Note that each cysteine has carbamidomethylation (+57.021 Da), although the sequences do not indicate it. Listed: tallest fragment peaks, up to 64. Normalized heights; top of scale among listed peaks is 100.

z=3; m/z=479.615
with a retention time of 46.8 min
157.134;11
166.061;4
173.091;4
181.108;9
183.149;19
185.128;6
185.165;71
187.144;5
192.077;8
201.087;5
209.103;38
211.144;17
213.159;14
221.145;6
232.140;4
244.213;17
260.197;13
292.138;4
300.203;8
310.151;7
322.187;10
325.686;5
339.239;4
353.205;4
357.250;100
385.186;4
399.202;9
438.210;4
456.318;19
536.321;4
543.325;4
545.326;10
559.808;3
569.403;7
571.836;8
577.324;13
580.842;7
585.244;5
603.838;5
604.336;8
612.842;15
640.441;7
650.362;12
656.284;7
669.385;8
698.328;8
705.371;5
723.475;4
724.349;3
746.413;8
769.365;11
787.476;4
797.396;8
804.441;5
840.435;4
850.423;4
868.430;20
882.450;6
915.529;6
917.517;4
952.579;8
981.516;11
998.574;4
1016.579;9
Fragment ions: 260.197 = y2 +LK, 357.250 = y3 +P, 456.318 = y4 +V, 569.403 = y5 +L, 640.441 = y6 +A, 787.476 = y7 +M[+15.9949], 915.529 = y8 +Q, 1016.579 = y9 +T, 577.324 = y10^2 +H, 612.842 = y11^2 +A, 669.385 = y12^2 +I, 213.159 = b2 +VI, 650.362 = b6, 325.686 = b6^2, 797.396 = b7 +M[+15.9949], 399.202 = b7^2, 868.430 = b8 +A, 981.516 = b9 +L, 339.239 = y3-H2O, 723.475 = y7-CH4SO, 952.579 = y9-CH4SO, 998.574 = y9-H2O, 545.326 = y10-CH4SO^2, 580.842 = y11-CH4SO^2, 603.838 = y11-H2O^2, 804.441 = b8-CH4SO, 850.423 = b8-H2O, 917.517 = b9-CH4SO, 185.165 = a2, 840.435 = a8, 157.134 = int(IA-CO), 181.108 = int(AH-CO), 183.149 = int(PL-CO), 185.128 = int(IA), 209.103 = int(AH), 211.144 = int(PL), 292.138 = int(AHT-H2O), 310.151 = int(AHT), 322.187 = int(IAH), 438.210 = int(AHTQ), 604.336 = y11-H2O^2 M+1
Proposed peptides:
1. VIAHTQM[+15.9949]ALVPLK | near certain
Calculated monoisotopic mass: 1435.8221 Da
Share of listed intensity explained: 79%

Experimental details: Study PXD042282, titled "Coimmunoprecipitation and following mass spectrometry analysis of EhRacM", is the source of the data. The sample originates from Entamoeba histolytica HM-1:IMSS. The enzyme used for digestion was trypsin. MS instrument: Orbitrap Fusion Lumos.